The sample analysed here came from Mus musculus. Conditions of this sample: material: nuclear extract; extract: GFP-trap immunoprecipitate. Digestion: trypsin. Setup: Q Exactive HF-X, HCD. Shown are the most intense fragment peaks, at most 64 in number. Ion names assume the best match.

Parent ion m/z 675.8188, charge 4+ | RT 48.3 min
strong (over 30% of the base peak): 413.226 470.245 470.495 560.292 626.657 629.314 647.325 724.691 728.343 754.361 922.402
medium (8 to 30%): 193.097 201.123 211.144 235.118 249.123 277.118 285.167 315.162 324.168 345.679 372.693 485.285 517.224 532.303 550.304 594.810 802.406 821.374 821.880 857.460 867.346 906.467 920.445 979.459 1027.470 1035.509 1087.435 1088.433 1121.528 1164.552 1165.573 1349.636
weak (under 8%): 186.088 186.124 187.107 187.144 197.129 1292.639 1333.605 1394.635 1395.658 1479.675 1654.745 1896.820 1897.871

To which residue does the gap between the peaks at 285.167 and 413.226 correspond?
They sit 128.059 apart, and that matches glutamine (Q) (residue mass 128.059).

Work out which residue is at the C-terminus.
Lysine (K).

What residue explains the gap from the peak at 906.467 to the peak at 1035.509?
Gap of 129.042 observed, consistent with residue mass 129.043 for glutamate (E).

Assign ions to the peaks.
y5 550.304, y8 +ELN 906.467, y9 +E 1035.509, y10 +E 1164.552, y12 +GQ 1349.636, y14²⁺ +YE 821.374, y16²⁺ +SD 922.402, y18²⁺ +PL 1027.470, b2 +RQ 285.167, b3 +Q 413.226, b4 +F 560.292, b5 +S 647.325, b5²⁺ 324.168, b6²⁺ +P 372.693, b7 +L 857.460, b5-H2O 629.314, b5-H2O²⁺ 315.162, b11-H2O 1333.605, internal GQ 186.088, internal LS 201.123, internal PL 211.144, y14²⁺ 13C 821.880

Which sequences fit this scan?
RQQFSPLSDYEGQEEELNGSKMK (confidence 99%)